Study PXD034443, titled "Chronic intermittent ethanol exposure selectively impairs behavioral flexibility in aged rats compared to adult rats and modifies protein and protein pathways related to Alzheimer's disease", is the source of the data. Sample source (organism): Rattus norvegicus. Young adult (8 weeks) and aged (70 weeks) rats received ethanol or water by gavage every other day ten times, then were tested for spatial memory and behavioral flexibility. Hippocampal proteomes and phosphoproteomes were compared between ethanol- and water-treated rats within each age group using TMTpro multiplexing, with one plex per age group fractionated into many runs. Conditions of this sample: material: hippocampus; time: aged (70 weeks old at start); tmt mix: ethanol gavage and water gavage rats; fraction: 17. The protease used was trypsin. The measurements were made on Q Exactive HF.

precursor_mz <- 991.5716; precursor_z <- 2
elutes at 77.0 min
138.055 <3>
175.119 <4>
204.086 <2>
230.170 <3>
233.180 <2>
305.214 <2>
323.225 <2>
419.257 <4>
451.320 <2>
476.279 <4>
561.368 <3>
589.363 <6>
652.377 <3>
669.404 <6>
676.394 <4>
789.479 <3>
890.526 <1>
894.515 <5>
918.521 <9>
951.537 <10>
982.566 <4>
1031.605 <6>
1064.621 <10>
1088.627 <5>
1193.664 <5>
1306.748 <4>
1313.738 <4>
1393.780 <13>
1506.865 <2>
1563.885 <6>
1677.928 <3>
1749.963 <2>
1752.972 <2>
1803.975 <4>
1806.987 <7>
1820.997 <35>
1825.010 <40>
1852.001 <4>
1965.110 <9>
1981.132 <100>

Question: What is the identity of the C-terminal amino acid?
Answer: Arginine [R].

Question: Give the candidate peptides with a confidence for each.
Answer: (tmtpro)-NGISLELGPQPQGVLR
P(correct): 99%

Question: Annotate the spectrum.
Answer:
175.119  y1
305.214  cleaved tag
419.257  b1
476.279  b2
561.368  a3
589.363  b3
652.377  y6-NH3
669.404  y6
676.394  b4
789.479  b5
890.526  a6
894.515  y8
918.521  b6
951.537  y9
982.566  prec-H2O++
1031.605  b7
1064.621  y10
1088.627  b8
1193.664  y11
1306.748  y12
1313.738  b10
1393.780  y13
1506.865  y14
1563.885  y15

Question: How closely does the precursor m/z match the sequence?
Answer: Error +0.3 ppm vs. calculated m/z 991.5713.

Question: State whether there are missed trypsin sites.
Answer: No missed cleavages.